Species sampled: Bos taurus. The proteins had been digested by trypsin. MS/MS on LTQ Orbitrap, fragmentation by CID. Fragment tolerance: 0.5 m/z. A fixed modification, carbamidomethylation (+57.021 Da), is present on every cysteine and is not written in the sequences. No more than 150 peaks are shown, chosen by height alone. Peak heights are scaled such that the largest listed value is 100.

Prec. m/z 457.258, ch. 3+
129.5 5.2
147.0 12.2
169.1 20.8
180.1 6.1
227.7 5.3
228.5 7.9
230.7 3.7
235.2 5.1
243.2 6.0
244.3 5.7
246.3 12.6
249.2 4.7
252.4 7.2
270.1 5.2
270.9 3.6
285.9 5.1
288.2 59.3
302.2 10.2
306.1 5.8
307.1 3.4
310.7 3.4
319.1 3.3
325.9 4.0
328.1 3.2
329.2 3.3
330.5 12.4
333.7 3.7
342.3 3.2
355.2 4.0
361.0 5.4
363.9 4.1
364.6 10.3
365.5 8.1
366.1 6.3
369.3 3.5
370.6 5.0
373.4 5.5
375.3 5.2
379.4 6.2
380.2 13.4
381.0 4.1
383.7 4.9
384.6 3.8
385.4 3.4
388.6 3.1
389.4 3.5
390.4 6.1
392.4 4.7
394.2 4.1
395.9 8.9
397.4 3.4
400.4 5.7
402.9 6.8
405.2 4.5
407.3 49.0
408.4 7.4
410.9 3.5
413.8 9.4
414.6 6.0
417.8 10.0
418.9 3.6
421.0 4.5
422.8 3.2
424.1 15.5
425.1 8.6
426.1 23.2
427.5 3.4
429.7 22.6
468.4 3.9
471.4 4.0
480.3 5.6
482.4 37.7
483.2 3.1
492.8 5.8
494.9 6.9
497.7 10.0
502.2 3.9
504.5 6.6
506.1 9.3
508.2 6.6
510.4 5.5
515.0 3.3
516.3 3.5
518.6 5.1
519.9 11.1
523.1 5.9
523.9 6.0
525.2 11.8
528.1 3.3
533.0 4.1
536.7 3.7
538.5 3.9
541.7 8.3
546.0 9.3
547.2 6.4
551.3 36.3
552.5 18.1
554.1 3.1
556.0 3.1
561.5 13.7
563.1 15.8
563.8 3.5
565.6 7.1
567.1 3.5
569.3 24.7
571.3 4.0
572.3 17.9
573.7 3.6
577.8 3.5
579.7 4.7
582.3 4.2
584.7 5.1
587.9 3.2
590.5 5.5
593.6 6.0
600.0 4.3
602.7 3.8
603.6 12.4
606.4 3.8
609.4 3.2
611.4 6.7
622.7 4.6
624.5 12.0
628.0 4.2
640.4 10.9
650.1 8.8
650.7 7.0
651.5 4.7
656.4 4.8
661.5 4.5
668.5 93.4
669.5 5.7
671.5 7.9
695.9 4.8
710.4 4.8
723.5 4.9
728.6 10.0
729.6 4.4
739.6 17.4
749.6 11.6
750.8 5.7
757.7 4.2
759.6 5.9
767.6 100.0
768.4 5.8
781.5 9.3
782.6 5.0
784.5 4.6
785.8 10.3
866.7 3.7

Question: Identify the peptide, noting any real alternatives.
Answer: LRHPVGVEYATK
Est. probability: 99%

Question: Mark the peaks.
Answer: 482.4 is y4, 611.4 is y5, 767.6 is y7, 866.7 is y8, 407.3 is b3, 504.5 is b4, 759.6 is b7, 380.2 is b7(2+), 302.2 is y3-NH3 or b5(2+), 603.6 is b5 or b11-H2O(2+), 408.4 is b3 13C, 483.2 is y4 13C, 768.4 is y7 13C

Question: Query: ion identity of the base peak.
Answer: The signal at m/z 767.6 is annotated y7: the last 7 residues (GVEYATK), charge 1+.

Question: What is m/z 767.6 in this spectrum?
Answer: Assignment for m/z 767.6: y7, i.e. the last 7 residues (GVEYATK), charge 1+.

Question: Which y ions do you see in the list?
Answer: y4, y5, y7 and y8.

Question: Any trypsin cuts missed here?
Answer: The sequence shows 1: after R2.